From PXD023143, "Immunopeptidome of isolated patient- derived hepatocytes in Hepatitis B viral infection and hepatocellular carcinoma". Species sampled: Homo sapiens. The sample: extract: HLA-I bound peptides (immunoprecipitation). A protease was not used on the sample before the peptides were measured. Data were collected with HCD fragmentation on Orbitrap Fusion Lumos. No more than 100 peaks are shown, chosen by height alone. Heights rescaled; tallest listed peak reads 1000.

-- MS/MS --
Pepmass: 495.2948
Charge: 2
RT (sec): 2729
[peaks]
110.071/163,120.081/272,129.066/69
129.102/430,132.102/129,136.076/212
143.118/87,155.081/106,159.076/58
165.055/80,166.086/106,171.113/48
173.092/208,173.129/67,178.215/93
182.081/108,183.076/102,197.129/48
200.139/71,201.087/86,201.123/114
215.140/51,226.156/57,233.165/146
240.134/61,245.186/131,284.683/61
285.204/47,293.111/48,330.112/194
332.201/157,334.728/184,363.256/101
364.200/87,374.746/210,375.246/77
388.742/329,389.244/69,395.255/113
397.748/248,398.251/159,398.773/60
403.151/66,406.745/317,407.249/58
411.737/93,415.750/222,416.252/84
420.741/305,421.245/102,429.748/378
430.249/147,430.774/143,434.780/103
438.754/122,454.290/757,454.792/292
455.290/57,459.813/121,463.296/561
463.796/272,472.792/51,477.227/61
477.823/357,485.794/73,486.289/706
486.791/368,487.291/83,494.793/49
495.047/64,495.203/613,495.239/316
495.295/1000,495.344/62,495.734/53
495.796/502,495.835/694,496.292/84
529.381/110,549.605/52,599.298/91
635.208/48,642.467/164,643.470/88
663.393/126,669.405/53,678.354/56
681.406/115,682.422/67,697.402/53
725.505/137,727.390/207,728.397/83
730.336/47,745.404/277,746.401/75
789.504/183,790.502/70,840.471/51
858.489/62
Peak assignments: 132.102 y1 +L, 245.186 y2 +I, 529.381 y4 +RK, 642.467 y5 +L, 789.504 y6 +M[+15.9949], 395.255 y6++, 430.774 y7++ +A, 201.087 b2 +EA, 745.404 b6, 858.489 b7 +I, 429.748 b7++, 725.505 y6-CH4SO, 363.256 y6-CH4SO++, 398.773 y7-CH4SO++, 183.076 b2-H2O, 330.112 b3-H2O, 599.298 b5-H2O, 681.406 b6-CH4SO, 727.390 b6-H2O, 364.200 b6-H2O++, 840.471 b7-H2O, 420.741 b7-H2O++, 173.092 a2, 463.296 p-CH4SO++, 486.289 p-H2O++, 495.295 p++, 421.245 b7-H2O++ iso1, 430.249 b7++ iso1, 463.796 p-CH4SO++ iso1, 486.791 p-H2O++ iso1, 487.291 p-H2O++ iso2, 495.796 p++ iso1, 643.470 y5 iso1, 728.397 b6-H2O iso1, 746.401 b6 iso1, 790.502 y6 iso1
Putative peptide: EAM[+15.9949]LRKIL (prob. 99%)
Monoisotopic mass: 988.5739 Da
Error: +1.1 ppm
Explained intensity: 45%
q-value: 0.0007
Species: Homo sapiens